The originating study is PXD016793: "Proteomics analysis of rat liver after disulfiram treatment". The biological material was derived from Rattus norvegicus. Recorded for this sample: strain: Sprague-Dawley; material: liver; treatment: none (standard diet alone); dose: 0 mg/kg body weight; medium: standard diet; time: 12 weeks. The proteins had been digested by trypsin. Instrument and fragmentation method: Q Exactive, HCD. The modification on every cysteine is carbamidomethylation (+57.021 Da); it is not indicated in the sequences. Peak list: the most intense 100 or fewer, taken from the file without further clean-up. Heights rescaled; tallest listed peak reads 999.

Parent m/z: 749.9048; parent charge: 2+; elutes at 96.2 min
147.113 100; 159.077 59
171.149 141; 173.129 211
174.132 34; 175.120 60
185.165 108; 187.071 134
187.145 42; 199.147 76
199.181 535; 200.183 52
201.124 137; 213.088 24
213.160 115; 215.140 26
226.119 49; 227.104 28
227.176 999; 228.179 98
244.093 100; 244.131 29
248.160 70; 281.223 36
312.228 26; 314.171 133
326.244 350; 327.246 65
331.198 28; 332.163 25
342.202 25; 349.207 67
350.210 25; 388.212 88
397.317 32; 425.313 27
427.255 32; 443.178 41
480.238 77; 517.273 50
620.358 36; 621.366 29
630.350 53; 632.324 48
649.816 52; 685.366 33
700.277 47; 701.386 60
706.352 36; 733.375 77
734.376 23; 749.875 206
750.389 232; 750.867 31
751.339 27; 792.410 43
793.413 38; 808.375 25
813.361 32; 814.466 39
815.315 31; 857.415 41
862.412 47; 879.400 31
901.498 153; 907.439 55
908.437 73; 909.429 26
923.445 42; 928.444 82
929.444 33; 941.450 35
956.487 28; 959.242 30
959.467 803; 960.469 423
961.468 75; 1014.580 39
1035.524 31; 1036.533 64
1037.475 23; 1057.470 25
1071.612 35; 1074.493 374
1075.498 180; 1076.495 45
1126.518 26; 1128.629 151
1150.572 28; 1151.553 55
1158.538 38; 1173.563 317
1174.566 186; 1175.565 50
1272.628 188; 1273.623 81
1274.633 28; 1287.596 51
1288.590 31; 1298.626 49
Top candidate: LLVVDPETDEQLK
Reliability: 0.99
Mods: none | Formula: C66H111N15O24 | Precursor mass error: +1.6 ppm | Matched intensity: 61% | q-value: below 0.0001 | Order not shown by the fragments: D9-L12
Matched peaks:
m/z 147.11: y(1)
m/z 185.17: int LV-CO
m/z 199.18: a(2)
m/z 200.18: a(2) isotope
m/z 213.09: int DP
m/z 213.16: int LV
m/z 227.10: int PE
m/z 227.18: b(2)
m/z 228.18: b(2) isotope
m/z 312.23: int LVV
m/z 314.17: int VVD
m/z 326.24: b(3)
m/z 327.25: b(3) isotope
m/z 397.32: a(4)
m/z 425.31: b(4)
m/z 427.26: int LVVD
m/z 443.18: int DPET
m/z 480.24: y(8)++
m/z 632.32: y(5)
m/z 700.28: int PETDEQ
m/z 733.38: y(6)
m/z 734.38: y(6) isotope
m/z 862.41: y(7)
m/z 941.45: y(8)-H2O
m/z 959.47: y(8)
m/z 960.47: y(8) isotope
m/z 961.47: y(8) 2nd isotope
m/z 1057.47: y(9)-NH3
m/z 1074.49: y(9)
m/z 1075.50: y(9) isotope
m/z 1076.50: y(9) 2nd isotope
m/z 1173.56: y(10)
m/z 1174.57: y(10) isotope
m/z 1175.57: y(10) 2nd isotope
m/z 1272.63: y(11)
m/z 1273.62: y(11) isotope
m/z 1274.63: y(11) 2nd isotope
Apparently also in the isolation window: DAGEGGLSLAIEGPSK (2+, m/z 750.88): b(2) 187.07, b(3) 244.09, y(3) 331.20, y(6) 630.35, y(7) 701.39, y(8) 814.47, y(9) 901.50, y(10) 1014.58, y(12) 1128.63